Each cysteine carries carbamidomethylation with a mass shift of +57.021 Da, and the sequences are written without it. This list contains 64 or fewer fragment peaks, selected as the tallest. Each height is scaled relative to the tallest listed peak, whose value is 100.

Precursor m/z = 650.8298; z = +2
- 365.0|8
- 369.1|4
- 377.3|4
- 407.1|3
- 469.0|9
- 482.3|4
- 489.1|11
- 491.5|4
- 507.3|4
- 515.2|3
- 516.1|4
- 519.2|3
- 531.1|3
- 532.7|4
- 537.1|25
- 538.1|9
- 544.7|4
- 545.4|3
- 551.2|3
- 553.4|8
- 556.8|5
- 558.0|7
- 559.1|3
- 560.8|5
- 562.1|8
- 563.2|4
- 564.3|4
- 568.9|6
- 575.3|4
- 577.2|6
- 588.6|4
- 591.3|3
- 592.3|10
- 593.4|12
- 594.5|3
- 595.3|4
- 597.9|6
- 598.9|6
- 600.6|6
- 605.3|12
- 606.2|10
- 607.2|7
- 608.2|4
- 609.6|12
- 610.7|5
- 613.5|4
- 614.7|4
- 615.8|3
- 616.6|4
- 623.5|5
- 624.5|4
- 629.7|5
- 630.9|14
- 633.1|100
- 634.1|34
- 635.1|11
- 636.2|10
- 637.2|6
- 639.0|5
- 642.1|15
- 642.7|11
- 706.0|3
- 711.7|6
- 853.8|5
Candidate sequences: none found

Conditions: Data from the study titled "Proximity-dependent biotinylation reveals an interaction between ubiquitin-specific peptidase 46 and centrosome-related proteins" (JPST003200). The sample under study is from Mus musculus. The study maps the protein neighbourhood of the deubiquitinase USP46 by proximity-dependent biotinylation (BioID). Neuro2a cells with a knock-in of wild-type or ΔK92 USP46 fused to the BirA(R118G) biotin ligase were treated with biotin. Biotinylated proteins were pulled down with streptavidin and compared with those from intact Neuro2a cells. Recorded for this sample: strain: Neuro2a; material: cells; treatment: biotin; extract: streptavidin pull-down, SDS-PAGE gel slice, in-gel trypsin digest; method: nanoLC C18, LTQ-Orbitrap Velos Pro, data-dependent CID. Cleavage enzyme: trypsin. Fragments were measured at unit resolution, so match them within 0.5 m/z.